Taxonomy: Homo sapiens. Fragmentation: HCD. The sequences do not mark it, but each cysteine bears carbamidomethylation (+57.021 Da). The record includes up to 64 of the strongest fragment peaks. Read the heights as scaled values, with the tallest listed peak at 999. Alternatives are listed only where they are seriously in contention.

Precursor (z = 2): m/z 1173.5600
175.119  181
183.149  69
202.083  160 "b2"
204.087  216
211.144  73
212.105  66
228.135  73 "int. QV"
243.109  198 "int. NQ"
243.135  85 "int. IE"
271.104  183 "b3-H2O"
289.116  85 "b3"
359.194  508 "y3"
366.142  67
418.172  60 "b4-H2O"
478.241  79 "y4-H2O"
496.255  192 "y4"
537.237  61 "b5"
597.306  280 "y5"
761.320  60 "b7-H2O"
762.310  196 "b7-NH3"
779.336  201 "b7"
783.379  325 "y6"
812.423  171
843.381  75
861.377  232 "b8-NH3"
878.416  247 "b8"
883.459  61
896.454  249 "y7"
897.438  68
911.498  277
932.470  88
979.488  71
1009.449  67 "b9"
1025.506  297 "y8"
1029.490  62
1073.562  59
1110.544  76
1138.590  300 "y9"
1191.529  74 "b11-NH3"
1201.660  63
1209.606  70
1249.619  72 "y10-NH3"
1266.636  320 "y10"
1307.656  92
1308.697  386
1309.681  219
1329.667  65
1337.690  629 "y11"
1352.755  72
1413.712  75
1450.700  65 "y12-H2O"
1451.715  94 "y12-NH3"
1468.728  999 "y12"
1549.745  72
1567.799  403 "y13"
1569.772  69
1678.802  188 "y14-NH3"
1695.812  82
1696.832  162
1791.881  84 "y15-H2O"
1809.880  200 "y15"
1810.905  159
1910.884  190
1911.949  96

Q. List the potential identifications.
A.
1) SNSFTNQVMAQIELWTHPDK | 99%

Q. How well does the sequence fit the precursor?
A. That is an error of -2.4 ppm, since the calculated m/z is 1173.5628.

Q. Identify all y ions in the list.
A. y3, y4, y5, y6, y7, y8, y9, y10, y11, y12, y13 and y15.